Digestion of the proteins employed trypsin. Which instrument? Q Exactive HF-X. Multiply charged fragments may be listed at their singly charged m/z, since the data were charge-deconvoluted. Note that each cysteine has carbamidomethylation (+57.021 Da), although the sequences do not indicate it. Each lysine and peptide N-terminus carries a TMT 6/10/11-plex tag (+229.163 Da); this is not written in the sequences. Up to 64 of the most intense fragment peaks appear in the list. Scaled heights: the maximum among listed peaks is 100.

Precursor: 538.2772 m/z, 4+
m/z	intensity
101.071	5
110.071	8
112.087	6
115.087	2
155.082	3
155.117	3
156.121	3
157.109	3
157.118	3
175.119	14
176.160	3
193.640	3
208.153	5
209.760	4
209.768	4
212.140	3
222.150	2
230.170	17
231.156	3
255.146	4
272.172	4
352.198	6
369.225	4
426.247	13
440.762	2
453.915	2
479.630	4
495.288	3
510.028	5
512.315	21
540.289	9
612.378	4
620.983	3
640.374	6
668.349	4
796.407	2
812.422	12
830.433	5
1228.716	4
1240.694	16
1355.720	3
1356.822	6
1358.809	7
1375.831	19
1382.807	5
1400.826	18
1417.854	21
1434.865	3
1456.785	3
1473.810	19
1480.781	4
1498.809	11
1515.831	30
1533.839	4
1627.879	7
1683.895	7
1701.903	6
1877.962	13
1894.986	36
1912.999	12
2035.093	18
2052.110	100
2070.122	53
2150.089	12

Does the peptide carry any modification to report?
Yes, the peptide is modified: phosphorylation on S3.

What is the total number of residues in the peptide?
A total of 15 residues.

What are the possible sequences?
RGS[Phospho]QGDSKQQNGPPR
Match confidence: 95%

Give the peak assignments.
175.119 y1 | 272.172 y2 | 369.225 y3 | 426.247 y4 | 540.289 y5 | 668.349 y6 | 796.407 y7 | 1240.694 y9 | 1355.720 y10 | 193.640 b1++ | 222.150 b2++ | 157.109 y1-H2O | 255.146 y2-NH3 | 352.198 y3-NH3 | 512.315 b3-H3PO4 | 640.374 b4-H3PO4 | 812.422 b6-H3PO4 | 1683.895 b12-H3PO4 | 2150.089 p | 101.071 imm(Q) | 112.087 imm(R-NH3) | 230.170 whole tag

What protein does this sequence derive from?
PDZ and LIM domain protein 5 (PDLIM5, Q96HC4), residues 226 to 240.

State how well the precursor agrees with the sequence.
Calculated m/z: 538.2772; error: +0.1 ppm.

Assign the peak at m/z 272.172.
The annotation at m/z 272.172 is y2, which stands for the last 2 residues (PR), charge 1+.

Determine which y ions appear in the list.
y1, y2, y3, y4, y5, y6, y7, y9 and y10.